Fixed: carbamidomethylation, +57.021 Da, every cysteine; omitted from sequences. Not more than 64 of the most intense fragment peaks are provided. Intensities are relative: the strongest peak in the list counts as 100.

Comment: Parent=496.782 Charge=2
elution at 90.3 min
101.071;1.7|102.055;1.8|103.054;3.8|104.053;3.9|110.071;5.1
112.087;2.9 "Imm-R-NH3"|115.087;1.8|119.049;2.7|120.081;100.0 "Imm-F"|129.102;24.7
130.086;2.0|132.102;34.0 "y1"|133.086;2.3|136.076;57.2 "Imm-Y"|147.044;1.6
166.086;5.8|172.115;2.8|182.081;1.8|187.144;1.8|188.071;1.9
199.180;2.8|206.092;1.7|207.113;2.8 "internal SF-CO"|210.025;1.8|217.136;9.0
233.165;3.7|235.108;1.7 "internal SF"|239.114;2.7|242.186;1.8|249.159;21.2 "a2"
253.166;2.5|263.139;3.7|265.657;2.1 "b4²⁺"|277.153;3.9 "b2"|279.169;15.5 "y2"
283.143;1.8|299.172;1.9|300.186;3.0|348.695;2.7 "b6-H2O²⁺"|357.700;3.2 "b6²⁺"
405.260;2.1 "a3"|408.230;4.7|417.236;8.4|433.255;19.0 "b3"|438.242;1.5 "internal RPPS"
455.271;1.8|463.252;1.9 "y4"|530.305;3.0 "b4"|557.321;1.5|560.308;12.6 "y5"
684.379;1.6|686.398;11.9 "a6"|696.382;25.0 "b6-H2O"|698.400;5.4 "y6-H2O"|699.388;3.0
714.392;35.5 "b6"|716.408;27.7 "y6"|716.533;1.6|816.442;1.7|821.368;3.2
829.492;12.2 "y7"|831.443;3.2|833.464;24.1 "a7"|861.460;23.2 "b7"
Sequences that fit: {"YLRPPSFL": "99%"}
Molecular formula: C49H73N11O11
Calculated mass: 991.5491 Da
Share of listed intensity explained: 77%
Bond coverage: 6 of 7
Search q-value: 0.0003
Protein: Alpha-crystallin B chain (CRYAB, P02511)
Protein positions: 48-55
Organism: Homo sapiens
Order not fixed by the main ion series: P5-S6

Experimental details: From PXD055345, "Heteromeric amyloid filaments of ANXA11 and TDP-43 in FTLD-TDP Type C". The sample comes from Homo sapiens. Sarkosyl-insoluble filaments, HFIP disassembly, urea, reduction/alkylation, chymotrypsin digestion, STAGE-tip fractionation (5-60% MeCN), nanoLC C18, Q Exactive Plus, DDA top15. Experimental condition: material: prefrontal cortex, sarkosyl-insoluble filament extract; clinical group: FTLD-TDP type C; extract: sarkosyl-insoluble, chymotrypsin digest; fraction: 1. Cleavage enzyme: chymotrypsin. Fragmentation was carried out by HCD, with Q Exactive Plus as the instrument.